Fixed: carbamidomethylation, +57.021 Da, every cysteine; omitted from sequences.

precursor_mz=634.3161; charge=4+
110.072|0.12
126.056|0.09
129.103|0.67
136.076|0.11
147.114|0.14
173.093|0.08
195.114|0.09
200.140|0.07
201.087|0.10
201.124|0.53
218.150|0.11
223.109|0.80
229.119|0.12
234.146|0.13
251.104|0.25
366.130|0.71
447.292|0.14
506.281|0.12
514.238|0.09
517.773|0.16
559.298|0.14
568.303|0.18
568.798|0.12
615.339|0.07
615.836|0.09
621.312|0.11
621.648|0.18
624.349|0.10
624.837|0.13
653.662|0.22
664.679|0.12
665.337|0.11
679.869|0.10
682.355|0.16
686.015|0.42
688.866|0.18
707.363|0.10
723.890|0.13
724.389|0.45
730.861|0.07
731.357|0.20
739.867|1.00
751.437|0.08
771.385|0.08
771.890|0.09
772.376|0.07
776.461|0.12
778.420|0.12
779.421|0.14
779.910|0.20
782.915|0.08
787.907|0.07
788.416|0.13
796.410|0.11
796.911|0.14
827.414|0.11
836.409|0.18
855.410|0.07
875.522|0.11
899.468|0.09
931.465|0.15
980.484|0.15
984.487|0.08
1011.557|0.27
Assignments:
| m/z | ion |
|---|---|
| 147.114 | y1 |
| 234.146 | y2 |
| 751.437 | y6 |
| 1011.557 | y8 |
| 506.281 | y8++ |
| 931.465 | y15++ |
| 621.312 | y15+++ |
| 653.662 | y16+++ |
| 686.015 | y17+++ |
| 251.104 | b2 |
| 366.130 | b3 |
| 129.103 | y1-H2O |
| 899.468 | y15-CH4SO++ |
| 223.109 | a2 |
| 665.337 | internal PYYQI |
| 778.420 | internal PYYQII |
| 110.072 | imm. H |
| 136.076 | imm. Y |
| 621.648 | y15+++ isotope |
Peptide: SYDIPPPPM[Oxidation]DEKHPYYQIISK, high, 90%
Molecular formula: C117H172N26O35S
Theoretical neutral mass: 2533.2199 Da
Intensity explained: 41%
Cleavages seen: 9 of 20
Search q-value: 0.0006
Protein match: Phosphoglycerate mutase (PGAM2, A0A6J0UGJ9)
Residues: 118-138
Observed mass: 2533.235 Da

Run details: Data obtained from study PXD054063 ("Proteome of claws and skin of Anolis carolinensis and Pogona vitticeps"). The study's record names Anolis carolinensis and Pogona vitticeps. Tissue lysed in urea/thiourea/CHAPSO/DTT at 70 °C, homogenized, reduced, alkylated, SP3 bead cleanup, trypsin/LysC digestion, SPE; nano-LC Ultimate 3000 with Orbitrap Exploris 480 and FAIMS. The sample: material: back skin. The proteins were cleaved with trypsin. The measurements used Orbitrap Exploris 480 as the mass spectrometer and HCD for fragmentation.